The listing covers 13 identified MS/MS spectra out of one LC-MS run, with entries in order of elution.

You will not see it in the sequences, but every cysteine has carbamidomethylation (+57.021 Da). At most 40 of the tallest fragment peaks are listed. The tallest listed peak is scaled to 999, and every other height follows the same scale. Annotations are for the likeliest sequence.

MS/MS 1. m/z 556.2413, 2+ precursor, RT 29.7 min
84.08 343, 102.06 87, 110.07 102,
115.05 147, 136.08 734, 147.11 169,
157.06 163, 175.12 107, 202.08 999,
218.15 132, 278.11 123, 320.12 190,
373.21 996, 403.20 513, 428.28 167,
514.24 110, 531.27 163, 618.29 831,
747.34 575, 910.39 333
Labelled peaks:
| m/z | ion |
|---|---|
| 102.06 | immonium E |
| 115.05 | internal GG |
| 136.08 | immonium Y |
| 175.12 | y(1) |
| 202.08 | b(2) |
| 278.11 | internal NY |
| 403.20 | y(5) |
| 514.24 | y(6)-NH3 |
| 531.27 | y(6) |
| 618.29 | y(7) |
| 747.34 | y(8) |
Match: SNYESQGGGGR
Est. probability: 99%
Share of listed intensity explained: 63%
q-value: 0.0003
Measured neutral mass: 1110.468 Da

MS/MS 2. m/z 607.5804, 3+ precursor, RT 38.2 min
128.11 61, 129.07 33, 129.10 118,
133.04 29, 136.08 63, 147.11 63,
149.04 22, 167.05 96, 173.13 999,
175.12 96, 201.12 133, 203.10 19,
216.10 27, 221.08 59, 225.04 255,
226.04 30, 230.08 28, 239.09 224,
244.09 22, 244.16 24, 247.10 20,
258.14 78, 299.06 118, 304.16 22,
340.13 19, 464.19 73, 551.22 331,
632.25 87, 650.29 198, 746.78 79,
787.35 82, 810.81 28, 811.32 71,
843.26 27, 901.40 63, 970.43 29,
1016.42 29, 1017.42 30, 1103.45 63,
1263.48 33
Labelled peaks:
| m/z | ion |
|---|---|
| 129.07 | internal GA |
| 133.04 | immonium C(cam) |
| 173.13 | a(2) |
| 175.12 | y(1) |
| 201.12 | b(2) |
| 230.08 | internal DN |
| 258.14 | b(3) |
| 304.16 | y(2) |
| 464.19 | y(3) |
| 551.22 | y(4) |
| 632.25 | y(10) 2+ |
| 650.29 | y(5) |
| 746.78 | y(13) 2+ |
| 787.35 | y(6) |
| 810.81 | y(15) 2+ |
| 901.40 | y(7) |
| 1016.42 | y(8) |
| 1017.42 | y(8) isotope |
| 1103.45 | y(9) |
| 1263.48 | y(10) |
Match: TVGAGGDCSDNHVSCER
Est. probability: 99%
Share of listed intensity explained: 65%
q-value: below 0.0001
Measured neutral mass: 1819.719 Da

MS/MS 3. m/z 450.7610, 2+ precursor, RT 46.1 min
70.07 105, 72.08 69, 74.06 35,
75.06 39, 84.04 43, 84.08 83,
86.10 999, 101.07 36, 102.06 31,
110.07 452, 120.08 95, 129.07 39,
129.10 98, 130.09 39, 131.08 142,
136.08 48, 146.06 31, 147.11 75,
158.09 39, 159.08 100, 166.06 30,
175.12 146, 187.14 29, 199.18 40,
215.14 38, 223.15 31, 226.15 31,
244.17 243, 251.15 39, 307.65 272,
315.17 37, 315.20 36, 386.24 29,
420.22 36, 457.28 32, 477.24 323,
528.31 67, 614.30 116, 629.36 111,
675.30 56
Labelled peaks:
| m/z | ion |
|---|---|
| 70.07 | immonium P |
| 74.06 | immonium T |
| 84.08 | immonium K-NH3 |
| 86.10 | immonium L/I |
| 129.10 | y(1)-H2O |
| 130.09 | y(1)-NH3 |
| 131.08 | a(2) |
| 147.11 | y(1) |
| 159.08 | b(2) |
| 187.14 | internal IT-CO |
| 215.14 | internal IT |
| 226.15 | y(2)-H2O |
| 244.17 | y(2) |
| 315.17 | internal TAAA |
| 315.20 | y(3) |
| 386.24 | y(4) |
| 457.28 | y(5) |
| 528.31 | y(6) |
| 629.36 | y(7) |
Match: SAITAAAAPK
Est. probability: 99%
Share of listed intensity explained: 54%
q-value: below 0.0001
Measured neutral mass: 899.507 Da

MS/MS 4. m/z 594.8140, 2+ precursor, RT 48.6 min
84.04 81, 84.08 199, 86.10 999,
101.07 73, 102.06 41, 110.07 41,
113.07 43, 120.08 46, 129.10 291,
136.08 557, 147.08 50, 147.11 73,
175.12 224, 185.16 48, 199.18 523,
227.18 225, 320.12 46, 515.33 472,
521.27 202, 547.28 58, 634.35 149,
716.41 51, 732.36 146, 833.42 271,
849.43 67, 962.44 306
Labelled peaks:
| m/z | ion |
|---|---|
| 84.04 | immonium E-H2O |
| 86.10 | immonium L/I |
| 101.07 | immonium Q |
| 102.06 | immonium E |
| 175.12 | y(1) |
| 199.18 | a(2) |
| 227.18 | b(2) |
| 547.28 | y(5) |
| 732.36 | y(7) |
| 833.42 | y(8) |
| 962.44 | y(9) |
Match: LLETGQEATAR
Est. probability: 99%
Share of listed intensity explained: 56%
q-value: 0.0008
Measured neutral mass: 1187.613 Da

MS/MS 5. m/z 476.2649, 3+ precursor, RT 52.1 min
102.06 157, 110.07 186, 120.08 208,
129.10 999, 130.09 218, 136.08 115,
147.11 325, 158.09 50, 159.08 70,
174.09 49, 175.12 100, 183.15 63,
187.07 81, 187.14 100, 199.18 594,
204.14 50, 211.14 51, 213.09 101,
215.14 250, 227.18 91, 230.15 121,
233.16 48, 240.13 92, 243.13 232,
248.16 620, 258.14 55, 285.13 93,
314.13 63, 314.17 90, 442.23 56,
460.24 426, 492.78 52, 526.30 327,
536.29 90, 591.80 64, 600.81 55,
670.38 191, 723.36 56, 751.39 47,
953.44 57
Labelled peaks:
| m/z | ion |
|---|---|
| 102.06 | immonium E |
| 129.10 | y(1)-H2O |
| 130.09 | y(1)-NH3 |
| 147.11 | y(1) |
| 159.08 | internal GE-CO |
| 183.15 | internal PI-CO |
| 187.07 | internal GE |
| 199.18 | a(2) |
| 211.14 | internal PI |
| 213.09 | internal PD |
| 215.14 | internal IE-CO |
| 227.18 | b(2) |
| 230.15 | y(2)-H2O |
| 240.13 | internal EK-H2O |
| 243.13 | internal IE |
| 248.16 | y(2) |
| 258.14 | internal EK |
| 314.13 | internal PDT |
| 442.23 | y(4)-H2O |
| 460.24 | y(4) |
| 536.29 | y(10) 2+ |
| 591.80 | y(11)-H2O 2+ |
| 600.81 | y(11) 2+ |
| 670.38 | y(6) |
Match: IIESGEKPIPDTK
Est. probability: 99%
Share of listed intensity explained: 76%
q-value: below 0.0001
Measured neutral mass: 1425.773 Da

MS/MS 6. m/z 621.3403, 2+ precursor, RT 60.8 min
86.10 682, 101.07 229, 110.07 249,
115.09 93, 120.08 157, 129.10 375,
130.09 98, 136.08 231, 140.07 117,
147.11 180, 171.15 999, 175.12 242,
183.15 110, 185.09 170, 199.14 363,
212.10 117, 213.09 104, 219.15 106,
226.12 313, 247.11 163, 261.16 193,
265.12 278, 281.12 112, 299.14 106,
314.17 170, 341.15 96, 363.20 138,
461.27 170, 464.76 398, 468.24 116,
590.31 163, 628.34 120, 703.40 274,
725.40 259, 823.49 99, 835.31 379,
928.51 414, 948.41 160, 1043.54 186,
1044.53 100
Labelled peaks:
| m/z | ion |
|---|---|
| 86.10 | immonium L/I |
| 101.07 | immonium Q |
| 129.10 | y(1)-H2O |
| 130.09 | y(1)-NH3 |
| 147.11 | y(1) |
| 171.15 | a(2) |
| 185.09 | internal DP-CO |
| 199.14 | b(2) |
| 213.09 | internal DP |
| 226.12 | internal PQ |
| 261.16 | y(2) |
| 314.17 | b(3) |
| 341.15 | internal DPQ |
| 461.27 | y(4) |
| 464.76 | y(8) 2+ |
| 468.24 | internal PQLE |
| 590.31 | y(5) |
| 703.40 | y(6) |
| 928.51 | y(8) |
| 1043.54 | y(9) |
Match: VVDPQLETVNK
Est. probability: 99%
Share of listed intensity explained: 63%
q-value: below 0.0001
Measured neutral mass: 1240.666 Da

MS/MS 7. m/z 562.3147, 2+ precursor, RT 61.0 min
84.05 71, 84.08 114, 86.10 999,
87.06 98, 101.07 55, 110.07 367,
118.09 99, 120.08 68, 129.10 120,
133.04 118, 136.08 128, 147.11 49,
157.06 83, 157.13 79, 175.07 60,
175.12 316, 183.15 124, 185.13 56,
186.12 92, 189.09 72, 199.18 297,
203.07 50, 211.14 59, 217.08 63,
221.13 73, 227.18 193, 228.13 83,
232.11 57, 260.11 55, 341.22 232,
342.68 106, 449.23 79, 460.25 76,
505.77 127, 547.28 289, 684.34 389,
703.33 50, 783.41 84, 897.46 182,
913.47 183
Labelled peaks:
| m/z | ion |
|---|---|
| 86.10 | immonium L/I |
| 87.06 | immonium N |
| 110.07 | immonium H |
| 175.12 | y(1) |
| 199.18 | a(2) |
| 227.18 | b(2) |
| 228.13 | internal LN |
| 341.22 | b(3) |
| 342.68 | y(6) 2+ |
| 449.23 | y(8) 2+ |
| 460.25 | y(4) |
| 505.77 | y(9) 2+ |
| 547.28 | y(5) |
| 684.34 | y(6) |
| 783.41 | y(7) |
| 897.46 | y(8) |
Match: LLNVHSVADR
Est. probability: 99%
Share of listed intensity explained: 66%
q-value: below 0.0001
Measured neutral mass: 1122.615 Da

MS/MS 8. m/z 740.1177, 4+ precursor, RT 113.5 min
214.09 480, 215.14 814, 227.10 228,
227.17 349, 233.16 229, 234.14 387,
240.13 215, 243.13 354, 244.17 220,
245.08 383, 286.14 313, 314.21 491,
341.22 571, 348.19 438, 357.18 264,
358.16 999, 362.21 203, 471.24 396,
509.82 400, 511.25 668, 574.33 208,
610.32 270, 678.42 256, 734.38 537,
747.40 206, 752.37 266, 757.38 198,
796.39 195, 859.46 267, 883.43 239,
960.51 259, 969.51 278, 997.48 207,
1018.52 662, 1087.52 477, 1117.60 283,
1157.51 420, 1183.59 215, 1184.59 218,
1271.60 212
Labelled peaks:
| m/z | ion |
|---|---|
| 234.14 | y(2) |
| 314.21 | b(3) |
| 348.19 | y(3) |
| 358.16 | internal LED |
| 471.24 | internal ILED |
| 511.25 | y(4) |
| 610.32 | y(5) |
| 796.39 | y(6) |
| 883.43 | y(7) |
| 997.48 | y(8) |
| 1087.52 | y(18) 2+ |
| 1157.51 | y(9) |
Match: SLILEDIPNHGTIHFICNSWVYNSK
Est. probability: 90%
Share of listed intensity explained: 36%
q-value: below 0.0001
Measured neutral mass: 2956.442 Da

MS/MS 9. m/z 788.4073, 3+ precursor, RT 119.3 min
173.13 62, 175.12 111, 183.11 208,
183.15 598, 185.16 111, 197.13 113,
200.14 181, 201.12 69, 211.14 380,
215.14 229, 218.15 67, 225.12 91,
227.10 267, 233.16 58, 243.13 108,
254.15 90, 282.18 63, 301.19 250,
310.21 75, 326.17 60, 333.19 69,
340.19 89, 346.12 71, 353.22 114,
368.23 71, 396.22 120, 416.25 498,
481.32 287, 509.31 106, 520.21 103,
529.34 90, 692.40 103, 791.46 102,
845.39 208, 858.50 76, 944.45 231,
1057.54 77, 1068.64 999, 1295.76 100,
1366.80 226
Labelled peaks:
| m/z | ion |
|---|---|
| 200.14 | y(2)-H2O |
| 201.12 | y(2)-NH3 |
| 218.15 | y(2) |
| 301.19 | y(3)-H2O |
| 326.17 | internal PLD |
| 346.12 | internal CNA |
| 416.25 | y(4) |
| 520.21 | b(4) |
| 529.34 | y(5) |
| 692.40 | y(6) |
| 791.46 | y(7) |
| 845.39 | b(7) |
| 944.45 | b(8) |
| 1057.54 | b(9) |
Match: RSEM[+15.9949]PLDVLVCNAAVYLPTAK
Est. probability: 90%
Share of listed intensity explained: 30%
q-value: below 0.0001
Measured neutral mass: 2362.200 Da

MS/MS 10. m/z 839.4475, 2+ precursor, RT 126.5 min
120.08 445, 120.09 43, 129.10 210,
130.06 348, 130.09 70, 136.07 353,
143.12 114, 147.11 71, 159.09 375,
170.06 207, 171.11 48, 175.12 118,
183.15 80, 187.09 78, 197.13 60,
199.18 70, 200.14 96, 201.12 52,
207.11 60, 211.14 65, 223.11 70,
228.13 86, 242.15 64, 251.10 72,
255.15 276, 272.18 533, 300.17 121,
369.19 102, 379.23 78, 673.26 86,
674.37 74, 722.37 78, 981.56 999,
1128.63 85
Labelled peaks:
| m/z | ion |
|---|---|
| 120.08 | immonium F |
| 129.10 | y(1)-H2O |
| 130.09 | y(1)-NH3 |
| 136.07 | immonium Y |
| 143.12 | internal AV-CO |
| 147.11 | y(1) |
| 159.09 | immonium W |
| 171.11 | internal AV |
| 183.15 | internal PL-CO |
| 201.12 | internal LS |
| 211.14 | internal PL |
| 223.11 | internal SY-CO |
| 251.10 | internal SY |
| 272.18 | a(2) |
| 300.17 | b(2) |
| 369.19 | b(3)-H2O |
| 379.23 | internal PPLA |
| 674.37 | y(6) |
| 981.56 | y(9) |
| 1128.63 | y(10) |
Match: WLSYFPPLAVEDLK
Est. probability: 90%
Share of listed intensity explained: 71%
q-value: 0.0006
Measured neutral mass: 1676.880 Da

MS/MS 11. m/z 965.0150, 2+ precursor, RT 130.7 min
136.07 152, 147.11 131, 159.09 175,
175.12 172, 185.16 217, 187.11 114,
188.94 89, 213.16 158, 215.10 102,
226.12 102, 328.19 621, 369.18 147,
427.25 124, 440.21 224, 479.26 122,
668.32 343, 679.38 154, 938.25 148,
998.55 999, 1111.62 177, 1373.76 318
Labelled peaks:
| m/z | ion |
|---|---|
| 147.11 | y(1) |
| 185.16 | a(2) |
| 187.11 | internal VD-CO |
| 213.16 | b(2) |
| 215.10 | internal VD |
| 328.19 | b(3) |
| 369.18 | internal PAEA |
| 427.25 | b(4) |
| 440.21 | internal PAEAA |
| 998.55 | y(10) |
| 1111.62 | y(11) |
Match: IVDVEDFLPAEAAIDAIK
Est. probability: 90%
Share of listed intensity explained: 63%
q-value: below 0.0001
Measured neutral mass: 1928.015 Da

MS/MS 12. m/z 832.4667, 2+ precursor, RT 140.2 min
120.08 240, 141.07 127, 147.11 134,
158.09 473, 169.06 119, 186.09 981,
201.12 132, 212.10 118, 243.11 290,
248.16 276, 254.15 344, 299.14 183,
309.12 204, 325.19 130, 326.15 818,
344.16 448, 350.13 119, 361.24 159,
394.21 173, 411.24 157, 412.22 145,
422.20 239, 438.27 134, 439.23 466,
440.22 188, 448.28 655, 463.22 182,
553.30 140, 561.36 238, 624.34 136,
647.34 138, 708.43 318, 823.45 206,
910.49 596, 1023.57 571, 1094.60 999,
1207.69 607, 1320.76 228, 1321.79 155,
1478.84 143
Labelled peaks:
| m/z | ion |
|---|---|
| 120.08 | immonium F |
| 147.11 | y(1) |
| 158.09 | a(2) |
| 169.06 | b(2)-NH3 |
| 186.09 | b(2) |
| 201.12 | internal LS |
| 243.11 | b(3) |
| 248.16 | y(2) |
| 326.15 | b(4)-H2O |
| 344.16 | b(4) |
| 350.13 | internal SDF |
| 361.24 | y(3) |
| 439.23 | b(5)-H2O |
| 440.22 | b(5)-NH3 |
| 448.28 | y(4) |
| 463.22 | internal LSDF |
| 561.36 | y(5) |
| 624.34 | b(7)-NH3 |
| 708.43 | y(6) |
| 823.45 | y(7) |
| 910.49 | y(8) |
| 1023.57 | y(9) |
| 1094.60 | y(10) |
| 1207.69 | y(11) |
| 1320.76 | y(12) |
| 1478.84 | y(14) |
Match: NAGTLLALSDFLSLTK
Est. probability: 99%
Share of listed intensity explained: 80%
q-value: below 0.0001
Measured neutral mass: 1662.919 Da

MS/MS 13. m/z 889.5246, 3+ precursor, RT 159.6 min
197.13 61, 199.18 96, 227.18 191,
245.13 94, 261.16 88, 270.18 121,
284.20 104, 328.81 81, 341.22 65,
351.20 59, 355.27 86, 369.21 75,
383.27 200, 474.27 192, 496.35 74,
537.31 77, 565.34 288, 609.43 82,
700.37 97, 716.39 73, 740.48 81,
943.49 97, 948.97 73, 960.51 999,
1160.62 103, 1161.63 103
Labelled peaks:
| m/z | ion |
|---|---|
| 197.13 | internal VP |
| 199.18 | a(2) |
| 227.18 | b(2) |
| 245.13 | internal PF |
| 261.16 | y(2) |
| 270.18 | internal LGV |
| 284.20 | b(3) |
| 355.27 | a(4) |
| 369.21 | internal PTGL |
| 383.27 | b(4) |
| 474.27 | y(4) |
| 496.35 | b(5) |
| 609.43 | b(6) |
| 716.39 | y(6) |
| 740.48 | b(7) |
| 943.49 | y(8)-NH3 |
| 960.51 | y(8) |
Match: LLGVLLMVSVPTGLLTVPFLENVNK
Est. probability: 90%
Share of listed intensity explained: 74%
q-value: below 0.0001
Measured neutral mass: 2665.552 Da

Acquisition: The sample originates from Glycine max. Leaf protein extracted with a plant total protein kit after methanol/acetone washes, tryptic digestion, shotgun LC-MS/MS on Orbitrap, Mascot search against soybean RefSeq. Recorded for this sample: material: leaf; setting: growth chamber, vermiculite; time: 28 days after planting. The proteins were cleaved with trypsin. Instrument used: Q Exactive HF.